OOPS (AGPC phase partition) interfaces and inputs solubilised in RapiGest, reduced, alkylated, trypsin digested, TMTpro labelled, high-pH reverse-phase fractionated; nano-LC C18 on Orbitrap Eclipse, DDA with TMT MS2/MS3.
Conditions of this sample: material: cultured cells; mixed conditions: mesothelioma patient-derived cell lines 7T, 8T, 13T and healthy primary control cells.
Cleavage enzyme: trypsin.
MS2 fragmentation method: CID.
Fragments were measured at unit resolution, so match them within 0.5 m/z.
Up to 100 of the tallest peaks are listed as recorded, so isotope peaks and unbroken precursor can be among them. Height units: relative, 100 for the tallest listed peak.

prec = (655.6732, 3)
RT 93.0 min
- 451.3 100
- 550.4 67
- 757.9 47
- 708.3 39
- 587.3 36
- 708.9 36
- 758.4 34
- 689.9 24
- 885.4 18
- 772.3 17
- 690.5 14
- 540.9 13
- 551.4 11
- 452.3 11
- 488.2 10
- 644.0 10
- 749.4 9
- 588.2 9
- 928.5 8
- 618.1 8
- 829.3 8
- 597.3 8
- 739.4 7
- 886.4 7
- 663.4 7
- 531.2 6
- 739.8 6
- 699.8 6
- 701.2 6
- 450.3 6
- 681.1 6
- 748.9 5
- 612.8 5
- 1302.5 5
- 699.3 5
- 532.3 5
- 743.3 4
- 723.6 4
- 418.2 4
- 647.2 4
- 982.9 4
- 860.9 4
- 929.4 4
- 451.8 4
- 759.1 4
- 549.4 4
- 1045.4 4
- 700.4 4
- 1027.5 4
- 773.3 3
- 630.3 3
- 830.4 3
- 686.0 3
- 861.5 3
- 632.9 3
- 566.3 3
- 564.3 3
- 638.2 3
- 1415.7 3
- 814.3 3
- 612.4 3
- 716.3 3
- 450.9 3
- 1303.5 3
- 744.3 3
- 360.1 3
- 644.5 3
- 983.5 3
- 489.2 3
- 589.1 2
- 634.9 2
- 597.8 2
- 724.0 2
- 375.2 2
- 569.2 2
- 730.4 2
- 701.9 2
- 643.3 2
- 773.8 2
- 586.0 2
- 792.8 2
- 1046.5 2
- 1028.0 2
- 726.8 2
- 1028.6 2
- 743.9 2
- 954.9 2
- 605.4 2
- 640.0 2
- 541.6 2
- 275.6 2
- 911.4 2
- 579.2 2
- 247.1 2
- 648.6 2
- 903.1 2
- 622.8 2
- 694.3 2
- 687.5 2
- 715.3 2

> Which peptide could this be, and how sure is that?
(ac)-AMDQVNALC(cam)EQLVK(tmtpro) (secure)

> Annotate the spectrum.
451.3 y(1); 550.4 y(2); 663.4 y(3); 540.9 y(6)^2; 597.3 y(7)^2; 632.9 y(8)^2; 689.9 y(9)^2; 739.4 y(10)^2; 860.9 y(12)^2; 360.1 b(3); 488.2 b(4); 587.3 b(5); 701.2 b(6); 772.3 b(7); 885.4 b(8); 1045.4 b(9); 1302.5 b(11); 1415.7 b(12); 708.3 b(12)^2; 757.9 b(13)^2; 489.2 b(4) isotope; 551.4 y(2) isotope; 588.2 b(5) isotope; 773.3 b(7) isotope; 886.4 b(8) isotope; 1046.5 b(9) isotope; 1303.5 b(11) isotope

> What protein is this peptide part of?
Exportin-5 (XPO5, Q9HAV4), residues 2 to 15.

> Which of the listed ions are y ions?
y1, y2, y3, y6, y7, y8, y9, y10 and y12.